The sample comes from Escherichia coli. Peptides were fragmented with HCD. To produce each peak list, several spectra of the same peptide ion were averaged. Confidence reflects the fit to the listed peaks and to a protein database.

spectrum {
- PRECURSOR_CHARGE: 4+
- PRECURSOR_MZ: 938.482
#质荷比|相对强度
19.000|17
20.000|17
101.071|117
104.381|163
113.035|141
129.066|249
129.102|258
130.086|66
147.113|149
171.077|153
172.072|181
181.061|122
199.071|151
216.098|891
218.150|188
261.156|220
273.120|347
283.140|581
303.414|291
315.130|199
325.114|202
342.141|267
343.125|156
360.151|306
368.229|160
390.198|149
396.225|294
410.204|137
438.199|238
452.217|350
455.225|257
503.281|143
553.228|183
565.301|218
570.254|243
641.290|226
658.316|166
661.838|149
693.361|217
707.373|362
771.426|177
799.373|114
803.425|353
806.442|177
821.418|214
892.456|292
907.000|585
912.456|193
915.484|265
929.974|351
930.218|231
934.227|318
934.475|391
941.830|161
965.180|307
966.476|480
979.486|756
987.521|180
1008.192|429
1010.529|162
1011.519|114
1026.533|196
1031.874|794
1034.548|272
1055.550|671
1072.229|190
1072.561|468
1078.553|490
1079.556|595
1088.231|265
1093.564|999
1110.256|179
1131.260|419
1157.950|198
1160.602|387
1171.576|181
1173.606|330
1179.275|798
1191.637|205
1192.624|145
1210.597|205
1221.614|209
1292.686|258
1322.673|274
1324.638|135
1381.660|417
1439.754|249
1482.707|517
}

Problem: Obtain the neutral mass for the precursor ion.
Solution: 3749.899 Da, calculated as (m/z − 1.00728) × 4.

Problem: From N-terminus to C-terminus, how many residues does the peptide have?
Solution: The peptide has 36 residues.

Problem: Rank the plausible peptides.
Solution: TNGSLNAAEATETLRNALANNGKFTLVSAQQLSM[+15.9949]AK
How sure: high, 99%
Competing matches: -

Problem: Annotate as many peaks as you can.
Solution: 101.071: imm. Q; 129.102: y1-18; 130.086: y1-17; 147.113: y1; 172.072: internal NG; 199.071: b2-17; 216.098: b2; 218.150: y2; 273.120: b3; 342.141: b4-18; 343.125: b4-17; 360.151: b4; 452.217: y4; 455.225: b5-18; 565.301: y5; 570.254: b6-17; 641.290: b7-17; 658.316: b7; 693.361: y6; 821.418: y7; 892.456: y8; 915.484: y9-64; 934.227: prec-17^4+; 934.475: prec-17^4+ iso1; 965.180: y27^3+; 979.486: y9; 1008.192: y28^3+; 1010.529: y19-17^2+; 1031.874: y29^3+; 1055.550: y30^3+; 1078.553: y10; 1079.556: y10 iso1; 1093.564: y31^3+; 1131.260: y32^3+; 1179.275: y34^3+; 1191.637: y11; 1192.624: y11 iso1; 1221.614: b24-17^2+; 1292.686: y12; 1439.754: y13

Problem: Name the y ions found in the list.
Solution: y1, y2, y4, y5, y6, y7, y8, y9, y10, y11, y12, y13, y27, y28, y29, y30, y31, y32 and y34.

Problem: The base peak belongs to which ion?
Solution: What appears at m/z 1093.564 is y31^3+, namely the last 31 residues (NAAEATETLRNALANNGKFTLVSAQQLSMAK), charge 3+.